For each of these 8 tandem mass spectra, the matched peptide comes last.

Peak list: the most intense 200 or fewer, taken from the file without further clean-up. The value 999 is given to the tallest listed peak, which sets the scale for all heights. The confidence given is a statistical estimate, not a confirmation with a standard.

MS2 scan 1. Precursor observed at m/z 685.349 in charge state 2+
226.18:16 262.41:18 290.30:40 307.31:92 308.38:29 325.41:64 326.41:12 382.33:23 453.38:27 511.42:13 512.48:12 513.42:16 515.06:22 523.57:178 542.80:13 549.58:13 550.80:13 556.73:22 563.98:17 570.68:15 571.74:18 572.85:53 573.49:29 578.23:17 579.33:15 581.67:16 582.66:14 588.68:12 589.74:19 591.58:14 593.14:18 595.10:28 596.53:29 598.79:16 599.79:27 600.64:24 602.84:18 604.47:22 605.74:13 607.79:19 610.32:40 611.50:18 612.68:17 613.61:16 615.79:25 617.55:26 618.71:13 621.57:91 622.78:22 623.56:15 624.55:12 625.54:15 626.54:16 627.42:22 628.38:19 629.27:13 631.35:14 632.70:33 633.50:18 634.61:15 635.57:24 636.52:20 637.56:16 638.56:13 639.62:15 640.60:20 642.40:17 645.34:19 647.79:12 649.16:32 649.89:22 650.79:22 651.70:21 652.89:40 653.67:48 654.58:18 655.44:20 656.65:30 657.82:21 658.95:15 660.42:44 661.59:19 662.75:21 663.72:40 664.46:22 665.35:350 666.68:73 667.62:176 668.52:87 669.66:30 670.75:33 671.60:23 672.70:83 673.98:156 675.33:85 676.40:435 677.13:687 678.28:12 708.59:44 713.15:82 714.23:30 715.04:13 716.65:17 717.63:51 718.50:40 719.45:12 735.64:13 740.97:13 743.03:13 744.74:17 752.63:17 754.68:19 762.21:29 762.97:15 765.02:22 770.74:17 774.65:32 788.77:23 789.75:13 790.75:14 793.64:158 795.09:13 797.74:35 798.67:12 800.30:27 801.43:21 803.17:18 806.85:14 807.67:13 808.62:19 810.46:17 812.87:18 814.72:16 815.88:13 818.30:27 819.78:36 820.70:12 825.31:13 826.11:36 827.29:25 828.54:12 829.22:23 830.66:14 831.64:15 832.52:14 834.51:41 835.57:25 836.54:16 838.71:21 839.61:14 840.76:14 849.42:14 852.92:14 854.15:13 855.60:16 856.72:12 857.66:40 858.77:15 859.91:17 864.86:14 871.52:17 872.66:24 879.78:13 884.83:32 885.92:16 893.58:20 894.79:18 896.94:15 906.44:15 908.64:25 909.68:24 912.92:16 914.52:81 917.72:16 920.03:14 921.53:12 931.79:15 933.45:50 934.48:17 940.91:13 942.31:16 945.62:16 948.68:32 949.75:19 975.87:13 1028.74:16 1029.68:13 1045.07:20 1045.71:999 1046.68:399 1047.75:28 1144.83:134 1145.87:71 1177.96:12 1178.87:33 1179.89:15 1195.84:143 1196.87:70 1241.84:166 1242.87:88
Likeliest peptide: KPVPNFSFYDR
Confidence in the match: almost certain
Molecular formula: C65H92N16O17
Taxon: Selaginella moellendorffii
What each peak is: 290.30 (y2), 453.38 (y3), 834.51 (y6), 948.68 (y7), 1045.71 (y8), 523.57 (y8++), 1144.83 (y9), 1241.84 (y10), 621.57 (y10++), 325.41 (b3), 1195.84 (b10), 307.31 (b3-H2O), 676.40 (prec-H2O++), 835.57 (y6 iso1), 949.75 (y7 iso1), 1046.68 (y8 iso1), 1145.87 (y9 iso1), 1196.87 (b10 iso1), 1242.87 (y10 iso1)

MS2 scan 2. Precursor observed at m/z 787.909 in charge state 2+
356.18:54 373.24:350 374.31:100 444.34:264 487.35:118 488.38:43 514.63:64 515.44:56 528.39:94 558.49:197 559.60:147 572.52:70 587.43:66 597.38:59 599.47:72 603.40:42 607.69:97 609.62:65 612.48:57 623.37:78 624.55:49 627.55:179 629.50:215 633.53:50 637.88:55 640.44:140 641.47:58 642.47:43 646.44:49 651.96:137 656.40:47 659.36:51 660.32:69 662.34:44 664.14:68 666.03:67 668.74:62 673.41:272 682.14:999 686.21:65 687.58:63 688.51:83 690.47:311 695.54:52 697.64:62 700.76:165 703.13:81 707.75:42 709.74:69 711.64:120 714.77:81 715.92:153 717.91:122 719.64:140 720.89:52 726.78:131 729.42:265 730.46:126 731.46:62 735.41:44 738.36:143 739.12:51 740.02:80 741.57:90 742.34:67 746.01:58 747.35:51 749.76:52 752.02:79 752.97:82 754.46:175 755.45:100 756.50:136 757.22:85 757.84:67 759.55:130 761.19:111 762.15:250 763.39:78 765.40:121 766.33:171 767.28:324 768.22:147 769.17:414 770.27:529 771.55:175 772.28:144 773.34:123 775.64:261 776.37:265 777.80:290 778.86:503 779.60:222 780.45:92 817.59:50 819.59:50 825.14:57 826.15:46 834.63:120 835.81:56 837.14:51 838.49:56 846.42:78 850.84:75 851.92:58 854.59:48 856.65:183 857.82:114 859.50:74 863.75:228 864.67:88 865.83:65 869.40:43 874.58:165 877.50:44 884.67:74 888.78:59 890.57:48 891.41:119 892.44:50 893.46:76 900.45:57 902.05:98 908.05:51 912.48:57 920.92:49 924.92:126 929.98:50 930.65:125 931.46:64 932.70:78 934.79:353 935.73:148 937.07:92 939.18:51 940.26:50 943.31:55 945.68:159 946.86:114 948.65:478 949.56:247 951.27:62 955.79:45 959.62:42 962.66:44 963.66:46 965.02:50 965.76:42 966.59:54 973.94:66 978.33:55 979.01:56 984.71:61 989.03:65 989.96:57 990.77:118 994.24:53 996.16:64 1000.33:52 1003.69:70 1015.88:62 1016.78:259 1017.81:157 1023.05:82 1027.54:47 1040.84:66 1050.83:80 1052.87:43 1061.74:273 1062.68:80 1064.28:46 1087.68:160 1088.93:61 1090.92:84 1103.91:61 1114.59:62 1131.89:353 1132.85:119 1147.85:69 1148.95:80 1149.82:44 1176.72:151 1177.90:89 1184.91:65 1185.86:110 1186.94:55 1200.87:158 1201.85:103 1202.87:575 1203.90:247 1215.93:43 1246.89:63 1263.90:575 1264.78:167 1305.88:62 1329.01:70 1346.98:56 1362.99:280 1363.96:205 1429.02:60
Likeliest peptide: VIVSDINDFQAPEK
Confidence in the match: almost certain
Molecular formula: C70H111N17O24
What each peak is: 373.24 (y3), 444.34 (y4), 572.52 (y5), 719.64 (y6), 834.63 (y7), 948.65 (y8), 1061.74 (y9), 1176.72 (y10), 1263.90 (y11), 1362.99 (y12), 682.14 (y12++), 514.63 (b5), 627.55 (b6), 741.57 (b7), 856.65 (b8), 1003.69 (b9), 1131.89 (b10), 1202.87 (b11), 1429.02 (b13), 609.62 (b6-H2O), 1185.86 (b11-NH3), 778.86 (prec-H2O++), 374.31 (y3 iso1), 835.81 (y7 iso1), 857.82 (b8 iso1), 949.56 (y8 iso1), 1062.68 (y9 iso1), 1132.85 (b10 iso1), 1177.90 (y10 iso1), 1186.94 (b11-NH3 iso1), 1203.90 (b11 iso1), 1264.78 (y11 iso1), 1363.96 (y12 iso1)

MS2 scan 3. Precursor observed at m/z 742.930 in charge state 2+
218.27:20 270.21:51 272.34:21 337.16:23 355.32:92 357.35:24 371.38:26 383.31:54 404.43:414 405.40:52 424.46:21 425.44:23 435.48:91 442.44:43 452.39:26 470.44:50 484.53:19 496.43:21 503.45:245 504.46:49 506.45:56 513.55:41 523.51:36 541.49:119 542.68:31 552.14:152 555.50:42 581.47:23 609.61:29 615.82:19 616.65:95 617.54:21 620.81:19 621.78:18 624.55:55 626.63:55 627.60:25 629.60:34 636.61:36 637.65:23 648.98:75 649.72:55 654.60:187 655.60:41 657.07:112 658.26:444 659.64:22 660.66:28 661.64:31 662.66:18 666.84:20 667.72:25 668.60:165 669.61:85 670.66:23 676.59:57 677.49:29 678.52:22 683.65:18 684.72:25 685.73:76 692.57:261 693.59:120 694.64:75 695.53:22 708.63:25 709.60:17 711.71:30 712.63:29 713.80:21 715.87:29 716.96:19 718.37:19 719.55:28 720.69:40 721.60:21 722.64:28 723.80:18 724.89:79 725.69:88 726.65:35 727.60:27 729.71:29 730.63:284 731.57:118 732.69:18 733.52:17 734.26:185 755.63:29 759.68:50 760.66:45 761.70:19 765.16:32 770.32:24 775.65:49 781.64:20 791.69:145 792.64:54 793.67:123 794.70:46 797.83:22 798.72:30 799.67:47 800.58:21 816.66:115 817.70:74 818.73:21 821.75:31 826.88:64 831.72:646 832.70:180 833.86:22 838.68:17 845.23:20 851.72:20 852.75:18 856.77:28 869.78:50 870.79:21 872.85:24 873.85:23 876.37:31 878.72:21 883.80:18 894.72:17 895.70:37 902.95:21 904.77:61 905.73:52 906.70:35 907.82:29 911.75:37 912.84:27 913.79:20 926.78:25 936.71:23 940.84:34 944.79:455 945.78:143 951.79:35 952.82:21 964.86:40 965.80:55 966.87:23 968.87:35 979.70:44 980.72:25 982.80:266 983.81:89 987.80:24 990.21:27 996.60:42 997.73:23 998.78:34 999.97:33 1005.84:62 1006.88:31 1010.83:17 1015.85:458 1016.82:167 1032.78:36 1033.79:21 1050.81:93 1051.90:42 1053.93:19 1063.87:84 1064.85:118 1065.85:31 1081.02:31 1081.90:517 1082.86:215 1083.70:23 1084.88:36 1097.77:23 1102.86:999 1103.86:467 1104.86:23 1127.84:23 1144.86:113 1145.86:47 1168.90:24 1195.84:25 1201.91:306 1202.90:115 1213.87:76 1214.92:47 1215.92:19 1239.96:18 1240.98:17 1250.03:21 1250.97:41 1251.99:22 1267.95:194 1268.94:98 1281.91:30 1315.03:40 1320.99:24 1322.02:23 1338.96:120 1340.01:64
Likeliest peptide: VALGEALTNLVWAK
Confidence in the match: almost certain
Molecular formula: C69H113N17O19
What each peak is: 218.27 (y2), 404.43 (y3), 503.45 (y4), 616.65 (y5), 730.63 (y6), 831.72 (y7), 944.79 (y8), 1015.85 (y9), 1144.86 (y10), 1201.91 (y11), 1315.03 (y12), 658.26 (y12++), 470.44 (b5), 541.49 (b6), 654.60 (b7), 755.63 (b8), 869.78 (b9), 982.80 (b10), 1081.90 (b11), 1267.95 (b12), 1338.96 (b13), 926.78 (y8-H2O), 998.78 (y9-NH3), 1127.84 (y10-NH3), 523.51 (b6-H2O), 636.61 (b7-H2O), 851.72 (b9-H2O), 965.80 (b10-NH3), 1063.87 (b11-H2O), 1064.85 (b11-NH3), 1320.99 (b13-H2O), 442.44 (a5), 513.55 (a6), 734.26 (prec-H2O++), 405.40 (y3 iso1), 504.46 (y4 iso1), 542.68 (b6 iso1), 617.54 (y5 iso1), 655.60 (b7 iso1), 731.57 (y6 iso1), 832.70 (y7 iso1), 870.79 (b9 iso1), 945.78 (y8 iso1), 966.87 (b10-NH3 iso1), 983.81 (b10 iso1), 1016.82 (y9 iso1), 1065.85 (b11-NH3 iso1), 1082.86 (b11 iso1), 1145.86 (y10 iso1), 1202.90 (y11 iso1), 1268.94 (b12 iso1), 1340.01 (b13 iso1)

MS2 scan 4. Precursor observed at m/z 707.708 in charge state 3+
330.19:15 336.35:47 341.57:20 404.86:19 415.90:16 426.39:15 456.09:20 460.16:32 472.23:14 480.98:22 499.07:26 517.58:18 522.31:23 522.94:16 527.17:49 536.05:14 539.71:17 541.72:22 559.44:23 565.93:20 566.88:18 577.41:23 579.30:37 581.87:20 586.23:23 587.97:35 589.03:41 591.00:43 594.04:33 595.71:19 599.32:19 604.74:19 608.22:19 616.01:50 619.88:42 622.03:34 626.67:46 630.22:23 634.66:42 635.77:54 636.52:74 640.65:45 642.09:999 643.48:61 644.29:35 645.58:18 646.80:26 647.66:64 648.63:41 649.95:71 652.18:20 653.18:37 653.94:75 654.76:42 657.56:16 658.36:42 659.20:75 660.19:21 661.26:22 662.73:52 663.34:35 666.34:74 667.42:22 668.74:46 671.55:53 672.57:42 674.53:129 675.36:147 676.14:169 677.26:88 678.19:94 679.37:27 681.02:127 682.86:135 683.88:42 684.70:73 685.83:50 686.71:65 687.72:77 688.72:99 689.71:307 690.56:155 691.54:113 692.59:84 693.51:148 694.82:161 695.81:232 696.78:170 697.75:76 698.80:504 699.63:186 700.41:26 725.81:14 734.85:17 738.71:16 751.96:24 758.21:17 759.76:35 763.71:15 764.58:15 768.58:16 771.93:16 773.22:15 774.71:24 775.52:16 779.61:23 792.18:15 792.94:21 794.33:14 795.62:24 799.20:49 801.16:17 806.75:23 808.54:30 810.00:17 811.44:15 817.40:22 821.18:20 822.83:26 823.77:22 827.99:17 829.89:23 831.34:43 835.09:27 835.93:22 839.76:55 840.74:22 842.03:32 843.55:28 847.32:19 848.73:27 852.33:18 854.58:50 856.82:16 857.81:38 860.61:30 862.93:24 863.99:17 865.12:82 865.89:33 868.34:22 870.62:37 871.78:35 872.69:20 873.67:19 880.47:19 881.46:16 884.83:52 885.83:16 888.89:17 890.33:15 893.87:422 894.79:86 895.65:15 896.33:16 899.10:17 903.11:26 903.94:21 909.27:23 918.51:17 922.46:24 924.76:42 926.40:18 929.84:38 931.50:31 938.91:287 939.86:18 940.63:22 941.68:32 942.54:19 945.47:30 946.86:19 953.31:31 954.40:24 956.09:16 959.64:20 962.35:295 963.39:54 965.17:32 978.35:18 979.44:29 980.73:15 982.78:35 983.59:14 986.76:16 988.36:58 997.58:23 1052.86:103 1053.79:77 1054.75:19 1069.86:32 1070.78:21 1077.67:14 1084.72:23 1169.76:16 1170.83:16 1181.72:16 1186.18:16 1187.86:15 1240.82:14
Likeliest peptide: VVHGGEQFSKPTHITQEVK
Confidence in the match: almost certain
Molecular formula: C94H149N27O29
What each peak is: 893.87 (y16++), 962.35 (y17++), 642.09 (y17+++), 579.30 (b6), 938.91 (b17++), 698.80 (y12-H2O++), 865.12 (y15++ or b16-H2O++)

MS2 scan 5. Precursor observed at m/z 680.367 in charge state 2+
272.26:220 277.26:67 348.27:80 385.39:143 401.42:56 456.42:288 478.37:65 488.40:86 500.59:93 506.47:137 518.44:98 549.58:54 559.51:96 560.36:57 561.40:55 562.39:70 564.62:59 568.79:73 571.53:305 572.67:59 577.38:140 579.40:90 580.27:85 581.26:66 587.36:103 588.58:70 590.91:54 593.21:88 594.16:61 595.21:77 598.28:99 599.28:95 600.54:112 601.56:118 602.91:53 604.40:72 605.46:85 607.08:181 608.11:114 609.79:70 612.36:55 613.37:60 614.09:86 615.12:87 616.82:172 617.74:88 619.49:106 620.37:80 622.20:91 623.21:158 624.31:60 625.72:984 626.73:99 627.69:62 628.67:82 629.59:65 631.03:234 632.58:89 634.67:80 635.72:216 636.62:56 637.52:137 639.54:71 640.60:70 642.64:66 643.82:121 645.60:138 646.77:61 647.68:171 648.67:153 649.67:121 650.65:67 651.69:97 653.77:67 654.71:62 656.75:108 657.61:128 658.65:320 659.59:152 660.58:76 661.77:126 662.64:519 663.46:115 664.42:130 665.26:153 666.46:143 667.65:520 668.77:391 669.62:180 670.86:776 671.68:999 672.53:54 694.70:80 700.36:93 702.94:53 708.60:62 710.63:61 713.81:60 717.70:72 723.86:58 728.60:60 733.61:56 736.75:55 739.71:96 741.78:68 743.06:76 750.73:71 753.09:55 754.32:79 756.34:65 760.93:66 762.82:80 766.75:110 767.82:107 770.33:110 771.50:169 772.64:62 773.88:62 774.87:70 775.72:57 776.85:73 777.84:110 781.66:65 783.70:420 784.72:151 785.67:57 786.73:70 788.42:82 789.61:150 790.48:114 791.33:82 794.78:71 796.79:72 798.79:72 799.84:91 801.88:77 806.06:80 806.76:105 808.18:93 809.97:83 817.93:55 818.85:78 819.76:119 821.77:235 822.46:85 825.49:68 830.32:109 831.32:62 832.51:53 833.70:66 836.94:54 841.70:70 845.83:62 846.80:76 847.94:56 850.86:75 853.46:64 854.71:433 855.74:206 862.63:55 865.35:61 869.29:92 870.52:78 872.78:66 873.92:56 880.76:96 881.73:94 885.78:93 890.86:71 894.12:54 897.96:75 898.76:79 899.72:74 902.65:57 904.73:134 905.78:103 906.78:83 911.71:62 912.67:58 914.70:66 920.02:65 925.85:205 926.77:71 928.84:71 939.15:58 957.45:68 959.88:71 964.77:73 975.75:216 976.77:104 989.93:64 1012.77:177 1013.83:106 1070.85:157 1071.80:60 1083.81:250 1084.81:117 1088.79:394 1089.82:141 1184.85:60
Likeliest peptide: FEASAAVIDALPR
Confidence in the match: almost certain
Molecular formula: C61H98N16O19
What each peak is: 385.39 (y3), 456.42 (y4), 571.53 (y5), 783.70 (y7), 854.71 (y8), 925.85 (y9), 1012.77 (y10), 1083.81 (y11), 277.26 (b2), 348.27 (b3), 506.47 (b5), 577.38 (b6), 789.61 (b8), 904.73 (b9), 975.75 (b10), 1088.79 (b11), 488.40 (b5-H2O), 671.68 (prec-H2O++), 572.67 (y5 iso1), 784.72 (y7 iso1), 855.74 (y8 iso1), 926.77 (y9 iso1), 976.77 (b10 iso1), 1013.83 (y10 iso1), 1084.81 (y11 iso1), 1089.82 (b11 iso1)

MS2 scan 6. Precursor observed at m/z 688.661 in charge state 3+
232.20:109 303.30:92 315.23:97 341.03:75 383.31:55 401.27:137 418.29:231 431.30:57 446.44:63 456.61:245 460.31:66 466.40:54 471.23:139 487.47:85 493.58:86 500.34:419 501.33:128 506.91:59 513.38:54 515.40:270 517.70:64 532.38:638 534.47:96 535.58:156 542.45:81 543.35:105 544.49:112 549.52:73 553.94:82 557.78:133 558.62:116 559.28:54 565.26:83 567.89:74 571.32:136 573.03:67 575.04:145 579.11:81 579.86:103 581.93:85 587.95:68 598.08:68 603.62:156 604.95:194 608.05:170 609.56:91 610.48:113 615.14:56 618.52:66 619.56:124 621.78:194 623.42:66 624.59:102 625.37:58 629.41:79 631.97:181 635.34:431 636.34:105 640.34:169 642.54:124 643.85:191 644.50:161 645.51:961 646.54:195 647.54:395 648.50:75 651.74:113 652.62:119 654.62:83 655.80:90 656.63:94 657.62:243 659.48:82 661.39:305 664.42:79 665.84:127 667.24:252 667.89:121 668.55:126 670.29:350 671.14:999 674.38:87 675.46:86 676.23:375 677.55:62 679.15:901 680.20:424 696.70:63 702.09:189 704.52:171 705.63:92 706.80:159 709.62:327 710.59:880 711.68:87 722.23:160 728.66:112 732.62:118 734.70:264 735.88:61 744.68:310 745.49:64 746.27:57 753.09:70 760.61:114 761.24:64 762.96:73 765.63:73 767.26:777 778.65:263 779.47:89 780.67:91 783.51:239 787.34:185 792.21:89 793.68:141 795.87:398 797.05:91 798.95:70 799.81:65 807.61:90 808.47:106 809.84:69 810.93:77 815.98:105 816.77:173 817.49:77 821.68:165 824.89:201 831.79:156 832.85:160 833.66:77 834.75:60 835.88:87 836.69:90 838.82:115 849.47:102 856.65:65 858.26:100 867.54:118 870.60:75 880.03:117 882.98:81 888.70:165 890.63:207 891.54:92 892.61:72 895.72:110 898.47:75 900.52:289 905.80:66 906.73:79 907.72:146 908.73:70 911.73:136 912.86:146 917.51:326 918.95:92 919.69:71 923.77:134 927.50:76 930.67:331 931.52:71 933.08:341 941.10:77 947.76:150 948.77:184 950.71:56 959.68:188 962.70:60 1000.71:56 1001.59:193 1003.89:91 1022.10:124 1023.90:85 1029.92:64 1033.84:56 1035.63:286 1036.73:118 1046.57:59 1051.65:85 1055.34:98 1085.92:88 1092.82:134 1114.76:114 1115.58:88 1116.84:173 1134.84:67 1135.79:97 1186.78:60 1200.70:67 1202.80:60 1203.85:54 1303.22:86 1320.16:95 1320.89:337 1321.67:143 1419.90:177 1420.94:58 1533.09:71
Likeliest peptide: AEAEVFMQEVGEVLNDAGR
Confidence in the match: almost certain
Molecular formula: C87H138N24O32S
What each peak is: 232.20 (y2), 303.30 (y3), 418.29 (y4), 532.38 (y5), 645.51 (y6), 744.68 (y7), 930.67 (y9), 1029.92 (y10), 709.62 (y13++), 832.85 (y15++), 500.34 (b5), 647.54 (b6), 778.65 (b7), 906.73 (b8), 1035.63 (b9), 1134.84 (b10), 1320.89 (b12), 1419.90 (b13), 710.59 (b13++), 1533.09 (b14), 767.26 (b14++), 856.65 (y8-NH3), 383.31 (b4-H2O), 515.40 (y10++ or y5-NH3), 501.33 (b5 iso1), 646.54 (y6 iso1), 648.50 (b6 iso1), 745.49 (y7 iso1), 779.47 (b7 iso1), 931.52 (y9 iso1), 1036.73 (b9 iso1), 1420.94 (b13 iso1)

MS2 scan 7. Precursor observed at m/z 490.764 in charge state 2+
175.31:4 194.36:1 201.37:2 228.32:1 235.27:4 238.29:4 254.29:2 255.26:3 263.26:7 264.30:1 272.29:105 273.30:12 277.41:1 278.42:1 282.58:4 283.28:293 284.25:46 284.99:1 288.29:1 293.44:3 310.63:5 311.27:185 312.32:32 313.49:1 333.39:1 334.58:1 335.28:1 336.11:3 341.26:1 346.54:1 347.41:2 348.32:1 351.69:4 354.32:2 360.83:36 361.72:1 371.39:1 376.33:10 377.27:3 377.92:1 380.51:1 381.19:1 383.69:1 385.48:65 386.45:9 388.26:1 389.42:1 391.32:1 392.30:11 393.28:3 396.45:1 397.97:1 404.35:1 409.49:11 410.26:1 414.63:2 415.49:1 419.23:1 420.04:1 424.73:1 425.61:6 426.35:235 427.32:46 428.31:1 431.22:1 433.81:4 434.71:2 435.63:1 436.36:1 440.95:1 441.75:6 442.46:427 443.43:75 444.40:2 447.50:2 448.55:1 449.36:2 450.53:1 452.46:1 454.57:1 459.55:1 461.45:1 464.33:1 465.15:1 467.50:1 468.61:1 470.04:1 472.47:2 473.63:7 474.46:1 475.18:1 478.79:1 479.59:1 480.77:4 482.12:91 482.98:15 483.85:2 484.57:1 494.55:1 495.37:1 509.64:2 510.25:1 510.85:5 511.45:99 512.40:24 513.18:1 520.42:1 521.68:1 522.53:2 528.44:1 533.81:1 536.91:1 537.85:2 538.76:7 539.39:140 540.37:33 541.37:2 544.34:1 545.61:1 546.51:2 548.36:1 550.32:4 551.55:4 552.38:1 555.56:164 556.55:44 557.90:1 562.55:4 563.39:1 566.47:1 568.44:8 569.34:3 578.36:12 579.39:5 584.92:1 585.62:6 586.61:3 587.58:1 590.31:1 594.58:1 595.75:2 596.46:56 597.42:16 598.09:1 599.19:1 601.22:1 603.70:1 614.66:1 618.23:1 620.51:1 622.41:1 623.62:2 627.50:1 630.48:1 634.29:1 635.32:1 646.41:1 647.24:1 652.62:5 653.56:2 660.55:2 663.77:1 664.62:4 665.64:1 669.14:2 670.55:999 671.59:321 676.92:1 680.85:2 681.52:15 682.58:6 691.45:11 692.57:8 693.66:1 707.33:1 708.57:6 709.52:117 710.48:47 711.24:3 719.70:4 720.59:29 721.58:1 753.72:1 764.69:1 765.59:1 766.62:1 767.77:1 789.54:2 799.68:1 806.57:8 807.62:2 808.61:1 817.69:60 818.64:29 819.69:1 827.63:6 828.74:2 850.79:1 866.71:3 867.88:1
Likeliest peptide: YFDLGLPR
Confidence in the match: almost certain
Molecular formula: C47H69N11O12
Taxon: Selaginella moellendorffii
What each peak is: 272.29 (y2), 385.48 (y3), 442.46 (y4), 555.56 (y5), 670.55 (y6), 817.69 (y7), 311.27 (b2), 426.35 (b3), 539.39 (b4), 596.46 (b5), 709.52 (b6), 283.28 (a2), 511.45 (a4), 482.12 (prec-H2O++), 386.45 (y3 iso1), 427.32 (b3 iso1), 443.43 (y4 iso1), 540.37 (b4 iso1), 556.55 (y5 iso1), 597.42 (b5 iso1), 671.59 (y6 iso1), 710.48 (b6 iso1), 818.64 (y7 iso1)

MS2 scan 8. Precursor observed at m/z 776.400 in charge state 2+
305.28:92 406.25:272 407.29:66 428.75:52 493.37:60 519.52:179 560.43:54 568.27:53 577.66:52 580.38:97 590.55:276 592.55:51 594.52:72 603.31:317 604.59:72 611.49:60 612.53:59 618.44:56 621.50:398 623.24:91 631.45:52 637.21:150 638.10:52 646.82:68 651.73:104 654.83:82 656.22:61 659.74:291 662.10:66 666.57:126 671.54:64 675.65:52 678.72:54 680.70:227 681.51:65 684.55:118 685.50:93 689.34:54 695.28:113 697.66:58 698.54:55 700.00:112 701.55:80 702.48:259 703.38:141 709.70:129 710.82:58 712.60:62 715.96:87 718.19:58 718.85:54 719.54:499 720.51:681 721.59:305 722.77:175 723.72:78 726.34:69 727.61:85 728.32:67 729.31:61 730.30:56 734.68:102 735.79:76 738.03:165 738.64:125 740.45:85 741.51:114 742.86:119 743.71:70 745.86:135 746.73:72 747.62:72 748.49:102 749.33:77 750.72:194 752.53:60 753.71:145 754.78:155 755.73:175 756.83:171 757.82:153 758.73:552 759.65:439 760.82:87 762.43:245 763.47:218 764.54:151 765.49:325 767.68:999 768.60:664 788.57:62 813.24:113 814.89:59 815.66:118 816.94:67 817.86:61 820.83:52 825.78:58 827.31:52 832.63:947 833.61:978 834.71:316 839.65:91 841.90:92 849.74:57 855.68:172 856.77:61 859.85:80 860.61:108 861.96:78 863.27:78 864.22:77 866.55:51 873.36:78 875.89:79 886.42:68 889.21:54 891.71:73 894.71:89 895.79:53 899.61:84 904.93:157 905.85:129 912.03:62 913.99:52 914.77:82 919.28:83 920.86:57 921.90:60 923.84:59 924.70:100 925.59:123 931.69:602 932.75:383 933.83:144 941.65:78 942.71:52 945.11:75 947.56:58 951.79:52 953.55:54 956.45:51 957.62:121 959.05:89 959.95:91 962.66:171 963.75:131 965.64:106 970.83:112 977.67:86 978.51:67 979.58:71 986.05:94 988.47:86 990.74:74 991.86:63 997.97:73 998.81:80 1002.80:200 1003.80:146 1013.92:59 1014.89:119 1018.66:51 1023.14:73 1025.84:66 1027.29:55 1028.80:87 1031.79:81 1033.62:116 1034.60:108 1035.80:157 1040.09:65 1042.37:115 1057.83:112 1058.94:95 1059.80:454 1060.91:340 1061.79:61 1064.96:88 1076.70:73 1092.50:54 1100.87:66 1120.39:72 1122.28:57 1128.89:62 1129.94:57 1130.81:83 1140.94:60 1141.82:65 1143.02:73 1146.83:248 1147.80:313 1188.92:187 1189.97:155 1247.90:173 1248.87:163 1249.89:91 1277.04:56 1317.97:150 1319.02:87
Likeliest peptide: SFEEGAVLEALTSAK
Confidence in the match: almost certain
Molecular formula: C68H110N16O25
Taxon: Selaginella moellendorffii
What each peak is: 305.28 (y3), 519.52 (y5), 590.55 (y6), 719.54 (y7), 832.63 (y8), 931.69 (y9), 1002.80 (y10), 1059.80 (y11), 1188.92 (y12), 1317.97 (y13), 493.37 (b4), 621.50 (b6), 720.51 (b7), 833.61 (b8), 962.66 (b9), 1033.62 (b10), 1146.83 (b11), 701.55 (y7-H2O), 702.48 (b7-H2O), 815.66 (y8-NH3 or b8-H2O), 767.68 (prec-H2O++), 703.38 (b7-H2O iso1), 721.59 (b7 iso1), 834.71 (b8 iso1), 932.75 (y9 iso1), 963.75 (b9 iso1), 1003.80 (y10 iso1), 1060.91 (y11 iso1), 1189.97 (y12 iso1), 1319.02 (y13 iso1)

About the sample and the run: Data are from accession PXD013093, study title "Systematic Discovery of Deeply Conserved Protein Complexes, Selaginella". Sample from Selaginella moellendorffii. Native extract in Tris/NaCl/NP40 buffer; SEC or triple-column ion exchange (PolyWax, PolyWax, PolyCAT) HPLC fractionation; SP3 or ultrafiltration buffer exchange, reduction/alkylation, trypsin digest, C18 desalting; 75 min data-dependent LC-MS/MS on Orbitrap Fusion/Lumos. Enzyme: trypsin. These spectra were measured on Orbitrap Fusion Lumos. Expect fragment mass errors of up to 0.5 m/z.